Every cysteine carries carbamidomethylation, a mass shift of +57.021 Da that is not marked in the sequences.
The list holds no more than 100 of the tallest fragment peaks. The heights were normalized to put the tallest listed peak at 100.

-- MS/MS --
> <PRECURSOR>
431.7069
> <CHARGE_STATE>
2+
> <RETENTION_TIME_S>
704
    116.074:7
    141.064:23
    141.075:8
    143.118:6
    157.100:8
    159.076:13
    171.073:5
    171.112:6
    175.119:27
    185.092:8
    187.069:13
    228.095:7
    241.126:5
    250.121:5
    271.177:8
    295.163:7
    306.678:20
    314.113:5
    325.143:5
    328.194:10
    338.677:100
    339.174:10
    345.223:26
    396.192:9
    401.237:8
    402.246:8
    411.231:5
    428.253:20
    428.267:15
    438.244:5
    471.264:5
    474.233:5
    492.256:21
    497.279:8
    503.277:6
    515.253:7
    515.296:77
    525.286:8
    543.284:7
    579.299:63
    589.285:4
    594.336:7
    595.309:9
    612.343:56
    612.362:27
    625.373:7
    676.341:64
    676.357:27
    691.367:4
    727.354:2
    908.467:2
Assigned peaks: int. GI-CO at 143.12; a2 at 159.08; int. GI at 171.11; y1 at 175.12; int. PS at 185.09; b2 at 187.07; y2-NH3 at 271.18; y6-CH4SO++ at 306.68; y3-NH3 at 328.19; y6++ at 338.68; y3 at 345.22; y7++ at 396.19; y4 at 492.26; y5-CH4SO at 515.30; y5 at 579.30; y6-CH4SO at 612.34; y6 at 676.34
Suggested sequence: ADPSM[Oxidation]GIR
Estimated confidence: confident, 99%
Modifications: oxidation on M5; Elemental formula: C34H59N11O13S; Monoisotopic mass: 861.4015 Da; Cleavages seen: 6 of 7; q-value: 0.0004; Observed mass: 861.399 Da

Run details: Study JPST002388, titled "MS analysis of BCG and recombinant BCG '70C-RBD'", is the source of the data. Sample details: organism: Mycobacterium bovis BCG; medium: Sauton medium; extract: SDS-PAGE gel band, in-gel trypsin digest. Digest: trypsin. These spectra were measured on TripleTOF 5600.